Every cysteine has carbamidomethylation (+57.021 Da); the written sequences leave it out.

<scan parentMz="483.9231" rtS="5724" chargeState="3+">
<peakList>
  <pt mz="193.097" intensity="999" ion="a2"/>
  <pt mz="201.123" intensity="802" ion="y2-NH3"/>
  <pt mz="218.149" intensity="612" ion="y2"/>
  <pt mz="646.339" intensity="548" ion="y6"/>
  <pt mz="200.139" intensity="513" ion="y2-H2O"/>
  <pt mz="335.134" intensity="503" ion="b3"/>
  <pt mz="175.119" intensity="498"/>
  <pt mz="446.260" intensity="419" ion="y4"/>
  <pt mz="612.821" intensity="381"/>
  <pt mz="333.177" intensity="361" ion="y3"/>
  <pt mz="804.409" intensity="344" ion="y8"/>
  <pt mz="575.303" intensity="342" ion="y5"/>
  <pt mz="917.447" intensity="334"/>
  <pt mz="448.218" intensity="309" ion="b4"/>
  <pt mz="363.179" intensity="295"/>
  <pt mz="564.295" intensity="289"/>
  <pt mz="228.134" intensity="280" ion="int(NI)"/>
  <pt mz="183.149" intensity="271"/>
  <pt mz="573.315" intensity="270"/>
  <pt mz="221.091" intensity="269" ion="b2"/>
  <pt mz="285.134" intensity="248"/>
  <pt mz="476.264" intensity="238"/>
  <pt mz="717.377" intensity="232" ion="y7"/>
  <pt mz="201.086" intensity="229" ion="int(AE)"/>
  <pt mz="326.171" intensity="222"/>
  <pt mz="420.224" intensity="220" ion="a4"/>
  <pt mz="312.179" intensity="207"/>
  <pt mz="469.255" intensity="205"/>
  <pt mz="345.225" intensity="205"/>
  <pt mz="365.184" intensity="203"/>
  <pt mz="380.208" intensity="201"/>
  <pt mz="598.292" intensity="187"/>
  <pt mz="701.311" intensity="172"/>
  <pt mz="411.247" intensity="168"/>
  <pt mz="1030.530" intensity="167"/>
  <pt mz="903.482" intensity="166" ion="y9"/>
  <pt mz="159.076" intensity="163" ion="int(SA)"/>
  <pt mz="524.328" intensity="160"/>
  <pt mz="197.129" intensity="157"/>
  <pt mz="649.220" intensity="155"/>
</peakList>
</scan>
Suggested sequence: GYNIVVSAAELDAK
Match confidence: 99%
Close rivals: nothing close
PTMs: none; Molecular formula: C64H104N16O22; Theoretical neutral mass: 1448.7511 Da; Backbone bonds with an ion: 11 of 13; From protein: Trigger factor (tig, Q5LR43); Location: 14-27; Species: Ruegeria pomeroyi; Order not fixed by the main ion series: G1-Y2, A13-K14
Another precursor seems to contribute: DIPPLDYDLVHR/3 at m/z 484.92, with 175.12 [y1] | 312.18 [y2] | 326.17 [b3] | 411.25 [y3] | 524.33 [y4] | 917.45 [y7] | 1030.53 [y8]

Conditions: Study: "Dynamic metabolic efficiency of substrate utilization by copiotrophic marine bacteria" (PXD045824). Organisms in this study: Alteromonas macleodii and Ruegeria pomeroyi DSS-3. Experimental condition: strain: DSS-3; material: cells; medium: acetate. The digest was prepared with trypsin. Which instrument? Orbitrap Fusion.